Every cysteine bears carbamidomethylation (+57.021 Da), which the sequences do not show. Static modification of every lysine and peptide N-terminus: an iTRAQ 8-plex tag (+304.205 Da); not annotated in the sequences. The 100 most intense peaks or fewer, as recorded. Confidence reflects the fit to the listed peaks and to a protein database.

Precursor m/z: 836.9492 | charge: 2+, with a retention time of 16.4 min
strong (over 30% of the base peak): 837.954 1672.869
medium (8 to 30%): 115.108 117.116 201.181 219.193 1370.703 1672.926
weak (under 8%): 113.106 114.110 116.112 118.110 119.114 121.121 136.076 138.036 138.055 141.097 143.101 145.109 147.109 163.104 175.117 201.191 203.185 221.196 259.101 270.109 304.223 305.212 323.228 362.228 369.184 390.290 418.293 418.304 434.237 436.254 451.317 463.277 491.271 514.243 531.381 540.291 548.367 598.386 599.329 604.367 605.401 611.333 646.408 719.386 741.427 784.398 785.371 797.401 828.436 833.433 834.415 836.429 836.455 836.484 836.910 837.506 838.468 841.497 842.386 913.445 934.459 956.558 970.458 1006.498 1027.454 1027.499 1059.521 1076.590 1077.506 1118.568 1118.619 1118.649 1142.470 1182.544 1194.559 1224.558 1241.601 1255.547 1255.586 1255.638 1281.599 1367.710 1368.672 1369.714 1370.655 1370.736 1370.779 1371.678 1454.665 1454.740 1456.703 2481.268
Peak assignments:
175.12: y1 +R
540.29: y4 +HLD
611.33: y5 +A
797.40: y7 +GE
1027.50: y9 +TE
514.24: y9^2+
1255.59: y11 +LD
418.29: b1 +L
531.38: b2 +L
646.41: b3 +D
828.44: parent-17^2+
305.21: cleaved tag
113.11: reporter ion
114.11: reporter ion
115.11: reporter ion
116.11: reporter ion
117.12: reporter ion
118.11: reporter ion
119.11: reporter ion
121.12: reporter ion
First choice: LLDTEGEAHLDR, 90%
Formula: C64[13C]7H117N20[15N]O25
Calculated mass: 1671.8735 Da
Share of listed intensity explained: 18%
Cleavages seen: 7 of 11
Precursor neutral mass: 1671.884 Da

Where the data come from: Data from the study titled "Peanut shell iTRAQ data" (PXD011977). Organism(s): Arachis hypogaea. The sample: run type: fraction series; material: shell; extract: high-pH reversed-phase peptide fraction; itraq channels: mixed treatment conditions. Digestion enzyme: trypsin. MS/MS acquired on TripleTOF 5600.